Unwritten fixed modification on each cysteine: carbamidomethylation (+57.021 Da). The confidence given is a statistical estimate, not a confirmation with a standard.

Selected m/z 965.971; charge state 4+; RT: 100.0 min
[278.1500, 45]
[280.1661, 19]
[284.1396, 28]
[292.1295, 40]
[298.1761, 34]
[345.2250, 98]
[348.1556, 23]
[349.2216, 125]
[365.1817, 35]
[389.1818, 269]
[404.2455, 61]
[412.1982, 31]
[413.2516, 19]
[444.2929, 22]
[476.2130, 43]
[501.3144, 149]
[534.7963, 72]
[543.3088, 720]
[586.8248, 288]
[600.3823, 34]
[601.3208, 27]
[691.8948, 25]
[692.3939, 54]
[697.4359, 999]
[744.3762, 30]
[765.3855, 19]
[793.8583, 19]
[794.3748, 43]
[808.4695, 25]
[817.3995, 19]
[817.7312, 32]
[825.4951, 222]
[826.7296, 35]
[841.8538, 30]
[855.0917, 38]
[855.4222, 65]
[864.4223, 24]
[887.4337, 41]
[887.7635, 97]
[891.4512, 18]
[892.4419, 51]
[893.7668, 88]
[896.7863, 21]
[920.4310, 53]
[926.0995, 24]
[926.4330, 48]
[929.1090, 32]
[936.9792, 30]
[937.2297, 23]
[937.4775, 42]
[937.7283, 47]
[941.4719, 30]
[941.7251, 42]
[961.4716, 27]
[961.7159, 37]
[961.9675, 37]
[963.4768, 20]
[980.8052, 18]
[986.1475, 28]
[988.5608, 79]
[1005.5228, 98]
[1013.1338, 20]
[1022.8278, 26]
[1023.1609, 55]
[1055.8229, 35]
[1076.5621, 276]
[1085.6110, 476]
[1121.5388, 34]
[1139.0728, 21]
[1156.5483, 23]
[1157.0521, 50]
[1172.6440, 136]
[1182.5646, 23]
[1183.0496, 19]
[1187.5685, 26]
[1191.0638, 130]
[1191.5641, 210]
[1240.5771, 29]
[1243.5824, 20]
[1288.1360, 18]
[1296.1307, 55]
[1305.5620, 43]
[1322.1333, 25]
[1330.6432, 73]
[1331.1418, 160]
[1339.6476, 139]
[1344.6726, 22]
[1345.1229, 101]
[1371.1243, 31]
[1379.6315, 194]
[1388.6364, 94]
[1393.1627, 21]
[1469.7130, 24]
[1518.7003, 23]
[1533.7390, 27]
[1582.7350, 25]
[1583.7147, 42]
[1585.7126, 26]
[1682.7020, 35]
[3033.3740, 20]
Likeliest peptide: LKETEYQLAPWQSDVNHSNAS[+79.9663]PLSPYQPVGVGLR - 85%
Mods: phosphorylation on S21
Chemical formula: C169H259N46O56P
Cleavages seen: 16 of 33
Neutral mass: 3859.855 Da
Stretches of unproven order: L1-E5, Y6-Q7, P10-Q12, S13-A20, P22-L23, G32-R34
Assignments: 280.1661 [PLS-H2O internal], 284.1396 [PW internal], 292.1295 [YQ internal], 298.1761 [PLS internal], 345.2250 [y3], 348.1556 [SPY internal], 349.2216 [y7²⁺], 389.1818 [PYQ internal], 412.1982 [PWQ internal], 413.2516 [y8²⁺], 444.2929 [y4], 476.2130 [SPYQ internal], 501.3144 [y5], 534.7963 [y10-NH3²⁺], 543.3088 [y10²⁺], 586.8248 [y11²⁺], 600.3823 [y6], 601.3208 [b5], 691.8948 [y13²⁺], 697.4359 [y7], 744.3762 [b12²⁺], 808.4695 [y8-NH3], 825.4951 [y8], 892.4419 [b7], 926.0995 [b24³⁺], 926.4330 [b24³⁺+i], 929.1090 [y25³⁺], 941.4719 [precursor-H3PO4⁴⁺], 941.7251 [precursor-H3PO4⁴⁺+i], 961.4716 [precursor-H2O⁴⁺], 961.7159 [precursor-NH3⁴⁺], 961.9675 [precursor-NH3⁴⁺+i], 988.5608 [y9], 1005.5228 [b8], 1076.5621 [b9], 1085.6110 [y10], 1156.5483 [b20²⁺], 1157.0521 [b20²⁺+i], 1172.6440 [y11], 1187.5685 [y22²⁺], 1191.0638 [b21-H3PO4²⁺], 1191.5641 [b21-H3PO4²⁺+i], 1296.1307 [b23-H3PO4²⁺], 1339.6476 [b24-H3PO4²⁺], 1345.1229 [b23²⁺], 1379.6315 [b24-H2O²⁺], 1388.6364 [b24²⁺], 1393.1627 [y25²⁺], 1518.7003 [b26²⁺], 1533.7390 [b27-H3PO4²⁺], 1582.7350 [b27²⁺]

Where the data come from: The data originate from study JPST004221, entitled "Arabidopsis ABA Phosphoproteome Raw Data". Source organism: Arabidopsis thaliana. The digest was prepared with trypsin. Run on Q Exactive, fragmented with HCD.